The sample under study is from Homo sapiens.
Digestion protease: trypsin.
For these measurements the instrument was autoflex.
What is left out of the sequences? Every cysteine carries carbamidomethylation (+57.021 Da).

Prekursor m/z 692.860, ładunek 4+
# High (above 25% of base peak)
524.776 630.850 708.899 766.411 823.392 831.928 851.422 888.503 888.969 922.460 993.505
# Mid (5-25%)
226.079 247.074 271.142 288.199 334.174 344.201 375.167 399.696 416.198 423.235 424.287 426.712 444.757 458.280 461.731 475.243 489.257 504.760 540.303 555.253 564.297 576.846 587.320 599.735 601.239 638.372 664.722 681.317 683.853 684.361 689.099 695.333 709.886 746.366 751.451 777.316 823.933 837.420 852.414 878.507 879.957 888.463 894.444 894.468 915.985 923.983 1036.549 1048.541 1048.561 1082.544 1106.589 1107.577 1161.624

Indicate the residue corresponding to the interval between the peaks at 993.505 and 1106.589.
The match is leucine or isoleucine (L/I): gap 113.084, residue mass 113.084.

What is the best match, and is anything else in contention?
VSLHEDLGAALMDGVVLCHLVNHIR 0.99

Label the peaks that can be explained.
y2 at 288.199, y5 at 638.372, y6 at 751.451, y7 at 888.503, y7 2+ at 444.757, y8 at 1048.541, y8 2+ at 524.776, y9 at 1161.624, y10 2+ at 630.850, y12 2+ at 708.899, y13 2+ at 766.411, y14 2+ at 831.928, y15 2+ at 888.463, y16 2+ at 923.983, b6 at 681.317, b8 at 851.422, b9 at 922.460, b9 2+ at 461.731, b10 at 993.505, b11 at 1106.589, y15-NH3 2+ at 879.957, a9 at 894.468, internal-MD at 247.074